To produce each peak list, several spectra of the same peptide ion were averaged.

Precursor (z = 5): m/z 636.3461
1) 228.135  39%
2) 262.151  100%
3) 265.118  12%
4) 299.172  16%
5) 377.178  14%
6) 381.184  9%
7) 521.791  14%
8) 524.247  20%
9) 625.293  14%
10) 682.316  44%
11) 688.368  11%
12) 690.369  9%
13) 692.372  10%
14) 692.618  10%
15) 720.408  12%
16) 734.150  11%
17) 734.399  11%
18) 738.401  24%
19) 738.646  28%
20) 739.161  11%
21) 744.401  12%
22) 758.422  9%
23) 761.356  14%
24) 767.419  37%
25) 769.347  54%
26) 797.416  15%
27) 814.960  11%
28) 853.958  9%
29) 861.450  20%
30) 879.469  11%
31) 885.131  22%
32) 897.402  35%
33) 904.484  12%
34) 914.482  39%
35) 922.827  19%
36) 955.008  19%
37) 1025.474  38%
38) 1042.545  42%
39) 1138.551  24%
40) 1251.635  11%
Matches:
1) NIAIIAHVDHGKTTLVDKLLQQSGTFDSR (prob. 0.99)
PTMs: none
Elemental formula: C139H229N41O44
Source protein: Large ribosomal subunit assembly factor BipA (bipA, P0DTT0)
Protein positions: 7-35
Order not fixed by the main ion series: N1-I2, H7-D9, H10-K12, V16-D17, S28-R29
Explained peaks:
262.151 y2
377.178 y3
524.247 y4
625.293 y5
682.316 y6
769.347 y7
897.402 y8
1025.474 y9
1138.551 y10
1251.635 y11
690.369 y12^2+
797.416 y14^2+
853.958 y15^2+
904.484 y16^2+
955.008 y17^2+
744.401 y20^3+
861.450 y23^3+
885.131 y24^3+
922.827 y25^3+
228.135 b2
299.172 b3

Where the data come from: Species: Escherichia coli. Fragmentation was carried out by HCD.